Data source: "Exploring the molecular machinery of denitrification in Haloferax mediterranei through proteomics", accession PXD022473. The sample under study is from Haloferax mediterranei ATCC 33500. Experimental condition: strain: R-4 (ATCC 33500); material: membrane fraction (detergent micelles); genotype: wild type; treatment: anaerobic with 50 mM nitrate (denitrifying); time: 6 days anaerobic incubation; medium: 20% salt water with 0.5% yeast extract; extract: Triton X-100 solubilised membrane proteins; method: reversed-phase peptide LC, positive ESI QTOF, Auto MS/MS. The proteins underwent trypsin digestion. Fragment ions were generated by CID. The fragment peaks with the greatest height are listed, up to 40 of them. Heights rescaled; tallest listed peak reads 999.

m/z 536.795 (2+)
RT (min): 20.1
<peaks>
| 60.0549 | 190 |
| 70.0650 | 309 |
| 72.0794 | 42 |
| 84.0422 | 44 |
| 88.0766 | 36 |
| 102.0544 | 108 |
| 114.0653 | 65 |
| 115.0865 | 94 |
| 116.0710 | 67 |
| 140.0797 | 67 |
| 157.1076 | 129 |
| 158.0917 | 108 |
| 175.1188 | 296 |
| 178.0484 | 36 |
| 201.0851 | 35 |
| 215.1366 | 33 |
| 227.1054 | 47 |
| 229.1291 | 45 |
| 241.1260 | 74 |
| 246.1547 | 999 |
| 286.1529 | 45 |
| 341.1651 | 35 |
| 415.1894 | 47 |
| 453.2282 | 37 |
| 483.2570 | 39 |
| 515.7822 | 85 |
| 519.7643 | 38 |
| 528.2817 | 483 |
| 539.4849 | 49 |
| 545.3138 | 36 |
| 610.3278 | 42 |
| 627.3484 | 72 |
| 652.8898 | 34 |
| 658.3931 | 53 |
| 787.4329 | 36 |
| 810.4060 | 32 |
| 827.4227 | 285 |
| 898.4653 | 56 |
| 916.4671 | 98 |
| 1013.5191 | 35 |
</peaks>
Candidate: REELVAEAR, almost certain, 99%
Modified residues: none
Monoisotopic mass: 1071.5673 Da
Backbone bonds with an ion: 7 of 8
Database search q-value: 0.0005
Taxon: Haloferax mediterranei
Stretches of unproven order: A6-E7
Fragment annotation: 175.1188 = y1 | 246.1547 = y2 | 545.3138 = y5 | 658.3931 = y6 | 787.4329 = y7 | 916.4671 = y8 | 286.1529 = b2 | 415.1894 = b3 | 528.2817 = b4 | 627.3484 = b5 | 827.4227 = b7 | 898.4653 = b8 | 157.1076 = y1-H2O | 158.0917 = y1-NH3 | 229.1291 = y2-NH3 | 610.3278 = b5-NH3 | 810.4060 = b7-NH3 | 72.0794 = imm(V) | 102.0544 = imm(E)